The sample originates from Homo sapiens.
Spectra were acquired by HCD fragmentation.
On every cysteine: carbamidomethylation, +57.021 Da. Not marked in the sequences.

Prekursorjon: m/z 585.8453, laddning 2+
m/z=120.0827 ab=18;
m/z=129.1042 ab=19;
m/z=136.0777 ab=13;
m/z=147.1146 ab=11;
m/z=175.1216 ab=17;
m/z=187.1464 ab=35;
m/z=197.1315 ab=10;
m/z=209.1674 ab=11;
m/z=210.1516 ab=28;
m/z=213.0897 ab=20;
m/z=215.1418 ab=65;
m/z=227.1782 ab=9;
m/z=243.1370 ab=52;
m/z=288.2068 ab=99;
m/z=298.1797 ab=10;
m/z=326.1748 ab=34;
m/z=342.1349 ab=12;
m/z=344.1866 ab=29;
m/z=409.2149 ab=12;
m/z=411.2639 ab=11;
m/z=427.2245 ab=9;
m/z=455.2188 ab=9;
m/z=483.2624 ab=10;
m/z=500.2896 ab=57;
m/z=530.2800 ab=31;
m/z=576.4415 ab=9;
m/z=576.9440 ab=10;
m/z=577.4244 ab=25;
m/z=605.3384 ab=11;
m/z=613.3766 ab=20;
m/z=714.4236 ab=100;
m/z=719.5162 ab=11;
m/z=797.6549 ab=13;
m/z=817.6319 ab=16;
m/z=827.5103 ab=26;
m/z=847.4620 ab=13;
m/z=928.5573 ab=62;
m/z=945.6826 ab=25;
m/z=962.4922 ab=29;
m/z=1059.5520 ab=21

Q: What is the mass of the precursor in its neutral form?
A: The neutral mass is 1169.676 Da, from (m/z − 1.00728) × 2.

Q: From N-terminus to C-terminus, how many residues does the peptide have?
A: Its length is 10 residues.

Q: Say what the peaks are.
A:
mz,ion
714.42,y6
288.21,y2
215.14,a2
928.56,y8
500.29,y4
243.14,b2
326.17,b3-H2O
344.19,b3
827.51,y7
213.09,internal PD
613.38,y5
175.12,y1
483.26,y4-NH3
427.22,internal TIPD

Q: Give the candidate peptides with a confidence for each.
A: LETITIPDLR (confidence 0.99)

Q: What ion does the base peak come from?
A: The peak at m/z 714.4236 comes from y6, that is, the last 6 residues (TIPDLR), charge 1+.

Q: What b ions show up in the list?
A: b2 and b3.

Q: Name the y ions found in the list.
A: y1, y2, y4, y5, y6, y7 and y8.

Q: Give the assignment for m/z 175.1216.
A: The peak at m/z 175.1216 comes from y1, that is, the last residue (R), charge 1+.